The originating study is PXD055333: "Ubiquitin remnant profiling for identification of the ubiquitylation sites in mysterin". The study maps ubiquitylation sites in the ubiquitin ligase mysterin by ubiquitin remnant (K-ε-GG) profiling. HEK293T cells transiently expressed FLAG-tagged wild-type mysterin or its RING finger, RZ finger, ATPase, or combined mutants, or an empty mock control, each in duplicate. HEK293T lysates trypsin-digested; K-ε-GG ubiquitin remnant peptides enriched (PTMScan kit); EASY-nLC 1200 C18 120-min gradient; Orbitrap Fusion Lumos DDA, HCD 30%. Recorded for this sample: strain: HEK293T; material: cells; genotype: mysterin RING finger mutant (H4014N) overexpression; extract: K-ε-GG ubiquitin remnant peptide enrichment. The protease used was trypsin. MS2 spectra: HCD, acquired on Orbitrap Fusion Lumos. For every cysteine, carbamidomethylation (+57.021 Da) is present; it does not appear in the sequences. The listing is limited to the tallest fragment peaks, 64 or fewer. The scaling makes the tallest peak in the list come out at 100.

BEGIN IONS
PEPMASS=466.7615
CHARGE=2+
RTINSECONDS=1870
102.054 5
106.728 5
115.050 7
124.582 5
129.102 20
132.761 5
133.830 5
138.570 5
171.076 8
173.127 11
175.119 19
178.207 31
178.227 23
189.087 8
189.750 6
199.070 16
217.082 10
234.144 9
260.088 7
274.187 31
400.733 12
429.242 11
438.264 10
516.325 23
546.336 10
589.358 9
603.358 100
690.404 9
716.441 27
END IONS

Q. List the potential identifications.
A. ESISK[GG]VR
How sure: 0.99

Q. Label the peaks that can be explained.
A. 603.36 y4, 274.19 y2, 716.44 y5, 516.33 y3, 175.12 y1, 199.07 b2-H2O, 429.24 SK[GG]V internal, 217.08 b2, 189.09 a2, 102.05 a1

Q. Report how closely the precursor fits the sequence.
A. Theoretical m/z 466.7616; mass error -0.3 ppm.

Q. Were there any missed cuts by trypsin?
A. Missed cleavages: none.

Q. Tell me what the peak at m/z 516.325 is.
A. The ion y3 gives the peak at m/z 516.325; it corresponds to the last 3 residues (KVR), charge 1+.